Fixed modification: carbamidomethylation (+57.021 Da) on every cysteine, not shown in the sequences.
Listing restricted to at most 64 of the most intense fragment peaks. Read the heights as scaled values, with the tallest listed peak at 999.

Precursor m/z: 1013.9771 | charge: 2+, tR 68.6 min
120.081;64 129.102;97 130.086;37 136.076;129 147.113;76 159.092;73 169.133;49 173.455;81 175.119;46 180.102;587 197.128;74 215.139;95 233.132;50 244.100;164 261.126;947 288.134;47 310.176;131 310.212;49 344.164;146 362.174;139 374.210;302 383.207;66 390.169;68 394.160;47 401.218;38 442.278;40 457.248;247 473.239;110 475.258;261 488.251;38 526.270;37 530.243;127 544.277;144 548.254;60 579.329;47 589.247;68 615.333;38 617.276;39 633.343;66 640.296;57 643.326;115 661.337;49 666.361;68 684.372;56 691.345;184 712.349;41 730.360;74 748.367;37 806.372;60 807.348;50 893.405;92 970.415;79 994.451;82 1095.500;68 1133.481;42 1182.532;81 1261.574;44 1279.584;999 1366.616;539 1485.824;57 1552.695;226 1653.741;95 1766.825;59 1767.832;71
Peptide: IM[+15.9949]LTWSPSTTSDFAYYK
Estimated confidence: confident
Close rivals: n/a
Formula: C94H135N19O29S | Theoretical neutral mass: 2025.9394 Da | Mass error: +0.1 ppm | Backbone bonds with an ion: 15 of 16 | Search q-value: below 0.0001 | Protein: Fibronectin domain-containing lipoprotein (SMUL_0845, A0AA86AM29) | Protein positions: 235-251 | Observed mass: 2025.940 Da | Order not shown by the fragments: I1-M2
Fragment annotation: [(1279.584, "y(11)"), (261.126, "b(2)"), (1366.616, "y(12)"), (374.210, "b(3)"), (475.258, "b(4)"), (457.248, "b(4)-H2O"), (1552.695, "y(13)"), (691.345, "y(5)"), (344.164, "internal M[+15.9949]LT-H2O"), (544.277, "y(4)"), (362.174, "internal M[+15.9949]LT"), (310.176, "y(2)"), (136.076, "Y immonium"), (643.326, "b(5)-H2O"), (473.239, "y(3)"), (129.102, "y(1)-H2O"), (215.139, "internal LT"), (1653.741, "y(14)"), (893.405, "y(7)"), (994.451, "y(8)"), (1182.532, "y(10)"), (147.113, "y(1)"), (197.128, "b(2)-CH4SO"), (730.360, "b(6)-H2O"), (159.092, "W immonium"), (1767.832, "y(15) isotope"), (1095.500, "y(9)"), (589.247, "internal PSTTSD"), (383.207, "internal LTW-H2O"), (633.343, "a(5)"), (120.081, "F immonium"), (548.254, "y(9) 2+"), (806.372, "y(6)"), (1766.825, "y(15)"), (640.296, "y(11) 2+"), (684.372, "b(6)-CH4SO"), (233.132, "a(2)"), (661.337, "b(5)"), (310.212, "b(3)-CH4SO"), (288.134, "internal TW"), (1261.574, "y(11)-H2O"), (488.251, "internal LTWS"), (401.218, "internal LTW"), (526.270, "y(4)-H2O"), (130.086, "y(1)-NH3"), (748.367, "b(6)")]

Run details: The study covers Sulfurospirillum multivorans and Sulfurospirillum cavolei NBRC 109482. Recorded for this sample: material: cells; extract: crude extract, short SDS gel cleanup. The digestion used trypsin. Fragment spectra were generated by HCD and measured on Orbitrap Fusion.